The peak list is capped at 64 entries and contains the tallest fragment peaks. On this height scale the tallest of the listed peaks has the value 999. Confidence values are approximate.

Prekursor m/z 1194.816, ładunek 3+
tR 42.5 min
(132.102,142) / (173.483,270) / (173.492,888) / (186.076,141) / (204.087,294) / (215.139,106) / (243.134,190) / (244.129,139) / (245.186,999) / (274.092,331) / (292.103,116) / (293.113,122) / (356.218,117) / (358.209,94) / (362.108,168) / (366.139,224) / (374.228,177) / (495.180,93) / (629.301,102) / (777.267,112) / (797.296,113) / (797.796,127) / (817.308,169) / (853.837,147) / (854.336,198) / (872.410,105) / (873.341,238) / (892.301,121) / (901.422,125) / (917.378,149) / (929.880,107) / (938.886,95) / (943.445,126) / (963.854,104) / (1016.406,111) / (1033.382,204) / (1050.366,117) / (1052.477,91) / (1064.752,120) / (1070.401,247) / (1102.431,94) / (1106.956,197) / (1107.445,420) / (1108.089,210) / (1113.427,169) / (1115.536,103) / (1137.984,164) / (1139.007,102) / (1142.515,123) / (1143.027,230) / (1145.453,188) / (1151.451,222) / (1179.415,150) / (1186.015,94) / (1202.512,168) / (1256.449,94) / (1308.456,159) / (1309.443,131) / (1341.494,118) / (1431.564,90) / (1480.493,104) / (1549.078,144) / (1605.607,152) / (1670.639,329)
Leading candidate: MESEGGADDSAEEGDLLDDDDNEDRGDDQLELI (90%)
PTMs: none; Chemical formula: C140H216N38O70S; Calculated monoisotopic mass: 3581.4231 Da; Intensity explained: 24%; Specificity: one end was not made by the enzyme; Stretches of unproven order: M1-D8, S10-A11, G14-D15, D18-L30
Annotated peaks: 132.102 = y1, 245.186 = y2, 356.218 = y3-H2O, 374.228 = y3, 777.267 = b8, 892.301 = b9, 929.880 = y16-H2O++, 938.886 = y16++, 1050.366 = b11, 1137.984 = y20++, 1179.415 = b12, 1202.512 = y21++, 1308.456 = b13, 1480.493 = b15

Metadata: Taxon: Homo sapiens. Sample conditions: strain: SH-SY5Y; material: conditioned culture medium (secretome); genotype: wild type; medium: serum-free RPMI. Protease for the digest: trypsin. Instrument: Orbitrap Fusion, HCD.